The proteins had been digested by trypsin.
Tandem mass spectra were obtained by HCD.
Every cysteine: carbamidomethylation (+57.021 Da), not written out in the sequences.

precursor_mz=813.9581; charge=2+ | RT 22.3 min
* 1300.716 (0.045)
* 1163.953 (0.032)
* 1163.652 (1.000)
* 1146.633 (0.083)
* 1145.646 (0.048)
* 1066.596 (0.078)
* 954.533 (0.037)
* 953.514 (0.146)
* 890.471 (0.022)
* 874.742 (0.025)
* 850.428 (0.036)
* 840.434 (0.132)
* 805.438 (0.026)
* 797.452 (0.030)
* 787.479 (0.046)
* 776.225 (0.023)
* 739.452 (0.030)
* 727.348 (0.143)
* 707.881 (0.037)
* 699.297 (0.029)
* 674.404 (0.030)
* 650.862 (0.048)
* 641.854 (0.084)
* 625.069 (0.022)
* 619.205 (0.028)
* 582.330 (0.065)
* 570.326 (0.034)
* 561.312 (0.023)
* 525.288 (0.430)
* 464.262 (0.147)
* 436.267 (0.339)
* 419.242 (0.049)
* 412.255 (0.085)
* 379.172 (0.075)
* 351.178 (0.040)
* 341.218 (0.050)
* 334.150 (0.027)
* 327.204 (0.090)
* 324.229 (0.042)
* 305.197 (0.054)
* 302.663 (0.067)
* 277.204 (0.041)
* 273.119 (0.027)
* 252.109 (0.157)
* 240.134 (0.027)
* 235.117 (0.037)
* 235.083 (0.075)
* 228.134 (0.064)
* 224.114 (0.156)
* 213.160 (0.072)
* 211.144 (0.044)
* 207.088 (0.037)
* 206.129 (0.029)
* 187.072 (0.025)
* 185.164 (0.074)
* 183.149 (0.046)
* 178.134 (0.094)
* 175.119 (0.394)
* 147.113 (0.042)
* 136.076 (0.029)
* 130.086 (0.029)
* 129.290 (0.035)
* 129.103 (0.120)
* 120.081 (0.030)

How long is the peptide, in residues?
The peptide has 14 residues.

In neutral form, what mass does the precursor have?
It is 1625.902 Da, since (m/z − 1.00728) × 2 gives that value.

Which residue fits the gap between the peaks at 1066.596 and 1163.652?
The peaks are 97.056 apart, matching proline (P) with residue mass 97.053.

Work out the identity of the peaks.
175.119 [y1], 183.149 [PI-28 internal], 185.164 [a2], 211.144 [PI internal], 213.160 [b2], 224.114 [NH-28 internal], 235.117 [HP internal], 252.109 [NH internal], 324.229 [PIL internal], 327.204 [b3], 351.178 [VNH internal], 436.267 [a4], 464.262 [b4], 525.288 [y4], 561.312 [b5], 582.330 [y10^2], 641.854 [y11-18^2], 650.862 [y11^2], 674.404 [b6], 707.881 [y12^2], 727.348 [y6], 787.479 [b7], 805.438 [prec-17^2], 840.434 [y7], 953.514 [y8], 1066.596 [y9], 1145.646 [y10-18], 1146.633 [y10-17], 1163.652 [y10], 1300.716 [y11]

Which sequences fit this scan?
#1 IVNHPILISDHNVR | 99%

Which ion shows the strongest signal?
That peak, m/z 1163.652, is y10: the last 10 residues (PILISDHNVR), charge 1+.